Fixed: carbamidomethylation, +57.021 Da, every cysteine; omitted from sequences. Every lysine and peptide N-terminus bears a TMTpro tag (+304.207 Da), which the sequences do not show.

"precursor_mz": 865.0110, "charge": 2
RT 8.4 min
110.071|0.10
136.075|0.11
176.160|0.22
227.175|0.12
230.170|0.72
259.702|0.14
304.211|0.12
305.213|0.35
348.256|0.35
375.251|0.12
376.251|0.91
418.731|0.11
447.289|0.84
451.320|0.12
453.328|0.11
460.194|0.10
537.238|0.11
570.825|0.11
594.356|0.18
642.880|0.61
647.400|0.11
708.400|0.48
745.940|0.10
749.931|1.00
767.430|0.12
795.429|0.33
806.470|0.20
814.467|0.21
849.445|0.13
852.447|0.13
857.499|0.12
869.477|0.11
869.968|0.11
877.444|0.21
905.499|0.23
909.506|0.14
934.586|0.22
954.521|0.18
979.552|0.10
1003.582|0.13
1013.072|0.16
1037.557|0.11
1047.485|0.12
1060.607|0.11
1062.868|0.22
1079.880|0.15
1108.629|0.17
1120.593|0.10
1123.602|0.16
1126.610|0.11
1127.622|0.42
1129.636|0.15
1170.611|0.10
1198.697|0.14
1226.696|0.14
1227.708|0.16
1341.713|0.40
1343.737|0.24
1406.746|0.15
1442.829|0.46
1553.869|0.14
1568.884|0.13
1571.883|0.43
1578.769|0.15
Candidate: AAFNSGKVDIV (confident, 99%)
Chemical formula: C66[13C]14H131N15[15N]4O22
Theoretical neutral mass: 1728.0067 Da
Precursor mass error: +0.4 ppm
Intensity explained: 39%
Bonds covered: 9 of 10
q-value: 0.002
Neutral mass: 1728.007 Da
Cleavage: one end was not made by the enzyme
Peak identities:
whole tag: 305.213
a1: 348.256
b1: 376.251
b2: 447.289
b3: 594.356
b7^2: 642.880
int(KVD): 647.400
b4: 708.400
b9^2: 749.931
b5: 795.429
b10^2: 806.470
b6: 852.447
y6: 934.586

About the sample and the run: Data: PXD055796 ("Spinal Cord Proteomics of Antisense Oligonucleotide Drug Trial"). Biological source: Homo sapiens. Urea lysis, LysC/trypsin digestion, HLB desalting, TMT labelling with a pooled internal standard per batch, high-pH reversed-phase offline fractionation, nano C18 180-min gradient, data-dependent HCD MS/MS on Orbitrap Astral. The protease here was trypsin. Precursors were fragmented using HCD; instrument: Orbitrap Astral.